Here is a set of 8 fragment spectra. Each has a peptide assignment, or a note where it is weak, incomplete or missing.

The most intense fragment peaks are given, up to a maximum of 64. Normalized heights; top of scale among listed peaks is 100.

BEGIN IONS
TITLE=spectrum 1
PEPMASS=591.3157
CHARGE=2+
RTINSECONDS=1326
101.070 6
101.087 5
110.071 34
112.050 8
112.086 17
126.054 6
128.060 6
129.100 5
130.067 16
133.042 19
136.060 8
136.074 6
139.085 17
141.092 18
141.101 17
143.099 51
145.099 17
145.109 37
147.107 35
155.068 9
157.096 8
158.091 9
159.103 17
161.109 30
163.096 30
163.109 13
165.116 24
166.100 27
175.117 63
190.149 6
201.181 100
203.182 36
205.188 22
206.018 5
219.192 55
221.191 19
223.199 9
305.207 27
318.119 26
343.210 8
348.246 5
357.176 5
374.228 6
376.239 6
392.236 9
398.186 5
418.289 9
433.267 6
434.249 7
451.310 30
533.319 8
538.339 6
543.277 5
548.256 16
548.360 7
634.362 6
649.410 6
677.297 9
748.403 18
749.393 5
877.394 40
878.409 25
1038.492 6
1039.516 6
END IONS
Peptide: (itraq8)-SLENVC(cam)R
Est. probability: 0.90
Modifications: an iTRAQ 8-plex tag on the N-terminus and carbamidomethylation on C6
Peaks accounted for: 175.12 y1 +R | 548.26 y4 +NVC(cam) | 677.30 y5 +E | 392.24 b1 +(itraq8)-S | 634.36 b3 +LE | 748.40 b4 +N | 158.09 y1-NH3 | 318.12 y2-NH3 | 112.09 imm. R-NH3 | 133.04 imm. C(cam) | 305.21 intact tag

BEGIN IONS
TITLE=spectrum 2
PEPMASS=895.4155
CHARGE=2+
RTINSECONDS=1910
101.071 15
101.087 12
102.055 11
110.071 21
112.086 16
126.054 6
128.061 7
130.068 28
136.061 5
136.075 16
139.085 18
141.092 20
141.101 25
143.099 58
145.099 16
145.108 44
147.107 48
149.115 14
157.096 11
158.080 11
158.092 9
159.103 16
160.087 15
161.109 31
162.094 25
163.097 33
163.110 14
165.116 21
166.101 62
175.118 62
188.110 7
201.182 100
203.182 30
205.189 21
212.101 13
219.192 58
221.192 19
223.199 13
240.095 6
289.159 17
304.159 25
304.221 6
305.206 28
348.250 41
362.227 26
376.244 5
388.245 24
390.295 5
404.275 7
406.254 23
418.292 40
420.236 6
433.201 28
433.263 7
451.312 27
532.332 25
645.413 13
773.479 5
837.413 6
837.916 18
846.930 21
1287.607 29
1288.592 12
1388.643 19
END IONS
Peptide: (itraq8)-LNLQS(ph)SSGADEER
Est. probability: 0.55
Alternative assignments: (itraq8)-LNLQSS(ph)SGADEER (prob. 0.30); (itraq8)-LNLQSSS(ph)GADEER (prob. 0.15)
Peaks accounted for, taking the likeliest candidate: 175.12 y1 +R | 304.16 y2 +E | 433.20 y3 +E | 418.29 b1 +(itraq8)-L | 532.33 b2 +N | 645.41 b3 +L | 773.48 b4 +Q | 158.09 y1-NH3 | 390.30 a1 | 101.07 imm. Q | 102.06 imm. E | 112.09 imm. R-NH3

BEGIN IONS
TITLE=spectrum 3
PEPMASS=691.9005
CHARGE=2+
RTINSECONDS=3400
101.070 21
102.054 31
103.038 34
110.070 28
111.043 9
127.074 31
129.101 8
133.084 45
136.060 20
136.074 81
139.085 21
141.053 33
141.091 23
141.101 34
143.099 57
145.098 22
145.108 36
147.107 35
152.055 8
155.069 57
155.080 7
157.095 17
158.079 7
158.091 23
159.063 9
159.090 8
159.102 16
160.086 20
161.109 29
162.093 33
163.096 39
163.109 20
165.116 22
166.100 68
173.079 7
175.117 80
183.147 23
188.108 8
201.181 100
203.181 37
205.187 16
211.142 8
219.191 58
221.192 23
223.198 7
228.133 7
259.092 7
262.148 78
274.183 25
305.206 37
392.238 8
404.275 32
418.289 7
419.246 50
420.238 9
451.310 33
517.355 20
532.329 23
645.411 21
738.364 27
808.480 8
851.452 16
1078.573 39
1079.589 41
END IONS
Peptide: (itraq8)-NLIYALESR
Est. probability: 0.99
Modifications: an iTRAQ 8-plex tag on the N-terminus
Peaks accounted for: 175.12 y1 +R | 262.15 y2 +S | 738.36 y6 | 851.45 y7 +I | 419.25 b1 +(itraq8)-N | 532.33 b2 +L | 645.41 b3 +I | 808.48 b4 +Y | 158.09 y1-NH3 | 102.05 imm. E | 136.07 imm. Y

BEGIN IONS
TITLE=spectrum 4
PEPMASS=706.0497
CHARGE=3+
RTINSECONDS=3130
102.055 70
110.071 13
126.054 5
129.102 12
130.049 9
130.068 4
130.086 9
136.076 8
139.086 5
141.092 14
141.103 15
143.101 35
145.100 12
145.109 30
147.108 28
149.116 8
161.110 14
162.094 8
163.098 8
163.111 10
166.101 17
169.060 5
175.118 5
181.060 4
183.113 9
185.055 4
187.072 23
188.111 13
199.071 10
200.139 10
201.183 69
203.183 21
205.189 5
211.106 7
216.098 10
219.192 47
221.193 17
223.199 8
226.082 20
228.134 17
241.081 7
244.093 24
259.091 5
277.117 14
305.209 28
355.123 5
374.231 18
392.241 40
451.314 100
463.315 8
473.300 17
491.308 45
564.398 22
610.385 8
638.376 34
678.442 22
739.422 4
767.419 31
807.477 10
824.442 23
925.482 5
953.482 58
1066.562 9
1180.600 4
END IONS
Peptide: (itraq8)-SVFEGELNEENLK(itraq8)
Est. probability: 0.99
Modifications: an iTRAQ 8-plex tag on the N-terminus and an iTRAQ 8-plex tag on K13
Peaks accounted for: 451.31 y1 +K(itraq8) | 564.40 y2 +L | 678.44 y3 +N | 807.48 y4 +E | 392.24 b1 +(itraq8)-S | 491.31 b2 +V | 638.38 b3 +F | 767.42 b4 +E | 824.44 b5 +G | 953.48 b6 +E | 1066.56 b7 +L | 1180.60 b8 +N | 473.30 b2-H2O | 463.32 a2 | 610.39 a3 | 739.42 a4 | 925.48 a6 | 102.06 imm. E | 305.21 intact tag

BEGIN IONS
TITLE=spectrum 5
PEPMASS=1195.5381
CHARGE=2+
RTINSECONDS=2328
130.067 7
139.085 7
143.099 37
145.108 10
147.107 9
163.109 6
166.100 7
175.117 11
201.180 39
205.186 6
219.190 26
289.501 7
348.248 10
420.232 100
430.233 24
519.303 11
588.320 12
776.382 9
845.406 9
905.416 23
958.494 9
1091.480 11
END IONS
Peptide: (itraq8)-DVS(ph)GEALQDADEASSTPTGR
Est. probability: 0.90
Modifications: an iTRAQ 8-plex tag on the N-terminus and phosphorylation on S3
Peaks accounted for: 175.12 y1 +R | 430.23 y4 +PTG | 776.38 y8 | 905.42 y9 +E | 1091.48 y11 +AD | 420.23 b1 +(itraq8)-D | 519.30 b2 +V | 588.32 b3-H3PO4 | 845.41 b6-H3PO4 | 958.49 b7-H3PO4

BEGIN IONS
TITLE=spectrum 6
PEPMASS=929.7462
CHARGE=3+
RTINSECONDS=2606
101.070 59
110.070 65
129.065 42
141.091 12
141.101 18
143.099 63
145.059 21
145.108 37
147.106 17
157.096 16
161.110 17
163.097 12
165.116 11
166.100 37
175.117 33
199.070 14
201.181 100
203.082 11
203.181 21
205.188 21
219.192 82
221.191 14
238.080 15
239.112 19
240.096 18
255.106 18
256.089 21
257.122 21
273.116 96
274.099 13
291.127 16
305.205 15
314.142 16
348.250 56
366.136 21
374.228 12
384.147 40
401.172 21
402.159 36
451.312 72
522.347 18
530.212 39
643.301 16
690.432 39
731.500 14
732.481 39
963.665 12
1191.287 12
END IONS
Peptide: (ac)-SSGQQLMADSPAC(cam)SSSDHS(ph)PLAK(itraq8)
Est. probability: 0.35
Alternative assignments: (ac)-SSGQQLMADS(ph)PAC(cam)SSSDHSPLAK(itraq8) (prob. 0.20); (ac)-SSGQQLMADSPAC(cam)SSS(ph)DHSPLAK(itraq8) (prob. 0.15); (ac)-SSGQQLMADSPAC(cam)SS(ph)SDHSPLAK(itraq8) (prob. 0.10)
Peaks accounted for, taking the likeliest candidate: 451.31 y1 +K(itraq8) | 522.35 y2 +A | 732.48 y4 +PL | 274.10 b3 +(ac)-SSG | 402.16 b4 +Q | 530.21 b5 +Q | 643.30 b6 +L | 199.07 b2-H2O | 256.09 b3-H2O | 384.15 b4-H2O | 255.11 internal-SGQ-H2O | 273.12 internal-SGQ | 314.14 internal-GQQ | 401.17 internal-SGQQ | 101.07 imm. Q | 110.07 imm. H

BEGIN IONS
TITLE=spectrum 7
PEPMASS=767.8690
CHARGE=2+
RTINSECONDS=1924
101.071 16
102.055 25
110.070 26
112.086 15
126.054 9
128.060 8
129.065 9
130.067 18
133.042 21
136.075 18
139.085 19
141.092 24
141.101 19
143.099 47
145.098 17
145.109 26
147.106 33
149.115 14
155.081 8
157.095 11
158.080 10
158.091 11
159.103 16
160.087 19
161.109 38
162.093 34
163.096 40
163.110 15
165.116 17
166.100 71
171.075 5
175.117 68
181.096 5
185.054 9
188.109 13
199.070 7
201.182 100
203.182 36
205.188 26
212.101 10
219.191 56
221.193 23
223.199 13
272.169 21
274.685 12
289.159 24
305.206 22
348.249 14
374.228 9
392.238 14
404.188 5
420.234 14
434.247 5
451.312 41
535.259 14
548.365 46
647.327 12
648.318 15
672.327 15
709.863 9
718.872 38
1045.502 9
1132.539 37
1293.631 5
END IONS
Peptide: (itraq8)-SS(ph)ISETELER
Est. probability: 0.65
Alternative assignments: (itraq8)-SSIS(ph)ETELER (prob. 0.15); (itraq8)-S(ph)SISETELER (prob. 0.10)
Peaks accounted for, taking the likeliest candidate: 175.12 y1 +R | 647.33 y5 | 392.24 b1 +(itraq8)-S | 672.33 b3 +S(ph)I | 158.09 y1-NH3 | 1045.50 y9-H3PO4 | 718.87 prec-H3PO4++ | 102.06 imm. E | 112.09 imm. R-NH3

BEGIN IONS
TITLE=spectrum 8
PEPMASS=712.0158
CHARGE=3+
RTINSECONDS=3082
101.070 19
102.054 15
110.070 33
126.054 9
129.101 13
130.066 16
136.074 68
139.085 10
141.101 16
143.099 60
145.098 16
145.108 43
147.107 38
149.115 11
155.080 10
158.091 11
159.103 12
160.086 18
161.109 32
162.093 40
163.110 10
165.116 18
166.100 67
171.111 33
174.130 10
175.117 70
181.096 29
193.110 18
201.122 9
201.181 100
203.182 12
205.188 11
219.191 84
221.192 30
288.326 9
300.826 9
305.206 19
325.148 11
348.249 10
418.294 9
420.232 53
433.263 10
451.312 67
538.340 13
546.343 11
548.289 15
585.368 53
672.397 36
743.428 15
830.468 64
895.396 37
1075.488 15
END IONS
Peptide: (itraq8)-DQYS(ph)DPTISASPSILR
Est. probability: 0.95
Modifications: an iTRAQ 8-plex tag on the N-terminus and phosphorylation on S4
Peaks accounted for: 175.12 y1 +R | 585.37 y5 | 672.40 y6 +S | 743.43 y7 +A | 830.47 y8 +S | 420.23 b1 +(itraq8)-D | 548.29 b2 +Q | 158.09 y1-NH3 | 895.40 b5-H3PO4 | 101.07 imm. Q | 136.07 imm. Y

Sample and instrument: The biological source of the sample is Drosophila melanogaster. The sample: material: male reproductive system (testis, accessory gland, ejaculatory duct, ejaculatory bulb); extract: TiO2 phosphopeptide enrichment; mixed conditions: Wolbachia wMel-infected and uninfected males, 3 replicates each. Digestion: trypsin. Spectra were acquired by HCD fragmentation; the instrument was Q Exactive HF.